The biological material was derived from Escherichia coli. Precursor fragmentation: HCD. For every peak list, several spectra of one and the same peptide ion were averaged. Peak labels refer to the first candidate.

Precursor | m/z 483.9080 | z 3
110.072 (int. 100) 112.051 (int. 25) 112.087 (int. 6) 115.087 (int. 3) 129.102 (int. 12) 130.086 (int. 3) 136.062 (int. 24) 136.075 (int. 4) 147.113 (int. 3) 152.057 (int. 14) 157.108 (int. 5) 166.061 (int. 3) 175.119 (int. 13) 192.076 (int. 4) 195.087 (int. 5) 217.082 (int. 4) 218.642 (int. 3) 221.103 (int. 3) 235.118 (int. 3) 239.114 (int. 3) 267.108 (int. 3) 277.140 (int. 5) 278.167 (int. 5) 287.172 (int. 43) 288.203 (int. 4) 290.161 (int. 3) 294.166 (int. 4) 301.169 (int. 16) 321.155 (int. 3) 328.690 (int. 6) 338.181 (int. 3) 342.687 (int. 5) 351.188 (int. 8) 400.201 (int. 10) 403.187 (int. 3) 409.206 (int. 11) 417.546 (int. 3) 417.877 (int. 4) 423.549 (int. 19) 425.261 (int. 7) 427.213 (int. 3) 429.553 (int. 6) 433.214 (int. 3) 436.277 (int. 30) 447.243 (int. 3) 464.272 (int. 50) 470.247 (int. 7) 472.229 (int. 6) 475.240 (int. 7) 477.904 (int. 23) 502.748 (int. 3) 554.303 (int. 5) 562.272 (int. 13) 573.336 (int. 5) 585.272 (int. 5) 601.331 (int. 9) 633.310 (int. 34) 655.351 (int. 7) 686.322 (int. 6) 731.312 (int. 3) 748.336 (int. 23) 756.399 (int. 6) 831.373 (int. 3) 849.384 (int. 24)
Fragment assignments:
338.181,y2
475.240,y3
562.272,y4
633.310,y5
748.336,y6
849.384,y7
294.166,b2
351.188,b3
464.272,b4
601.331,b5
301.169,b5^2
409.206,b7^2
321.155,y2-NH3
731.312,y6-NH3
831.373,y7-H2O
277.140,b2-NH3
447.243,b4-NH3
342.687,b6-H2O^2
400.201,b7-H2O^2
436.277,a4
573.336,a5
477.904,prec-H2O^3
195.087,internal HG
217.082,internal TD
221.103,internal HT-H2O
239.114,internal HT
110.072,imm(H)
112.087,imm(R-NH3)
136.075,imm(Y)
First choice: RHGLHTDASHRY
Estimated confidence: 0.99
Protein match: Phenylalanine--tRNA ligase beta subunit (pheT, P07395); Location: 349-360; Taxon: Escherichia coli; Order not shown by the fragments: R1-H2, R11-Y12